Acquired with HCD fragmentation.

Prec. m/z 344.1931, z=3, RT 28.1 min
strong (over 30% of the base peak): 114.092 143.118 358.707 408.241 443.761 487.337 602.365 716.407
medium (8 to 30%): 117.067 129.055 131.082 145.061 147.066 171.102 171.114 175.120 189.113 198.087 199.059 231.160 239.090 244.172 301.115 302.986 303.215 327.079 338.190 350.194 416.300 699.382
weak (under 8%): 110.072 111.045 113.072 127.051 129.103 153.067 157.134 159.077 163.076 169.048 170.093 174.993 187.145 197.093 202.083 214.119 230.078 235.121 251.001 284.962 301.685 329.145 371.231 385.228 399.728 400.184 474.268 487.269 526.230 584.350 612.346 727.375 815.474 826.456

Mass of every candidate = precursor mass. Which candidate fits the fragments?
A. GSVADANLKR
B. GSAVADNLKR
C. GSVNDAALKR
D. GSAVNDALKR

Which one? D, GSAVNDALKR.

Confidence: firm, 99%
Marked peaks:
- a2+, 117.07
- b2-H2O+, 127.05
- internal-SA-CO, 131.08
- internal-AV-CO, 143.12
- b2+, 145.06
- internal-SA, 159.08
- internal-AV, 171.11
- y1+, 175.12
- b3-H2O+, 198.09
- internal-ND-CO, 202.08
- internal-VN, 214.12
- internal-ND, 230.08
- y4++, 244.17
- internal-NDA, 301.12
- y5++, 301.69
- y2+, 303.22
- internal-VND, 329.15
- precursor-H2O+++, 338.19
- y6-NH3++, 350.19
- y6++, 358.71
- y7-NH3++, 399.73
- internal-AVND, 400.18
- y7++, 408.24
- y3+, 416.30
- y8++, 443.76
- y4+, 487.34
- b6-H2O+, 526.23
- y5-H2O+, 584.35
- y5+, 602.37
- y6-NH3+, 699.38
- y6+, 716.41
- y7+, 815.47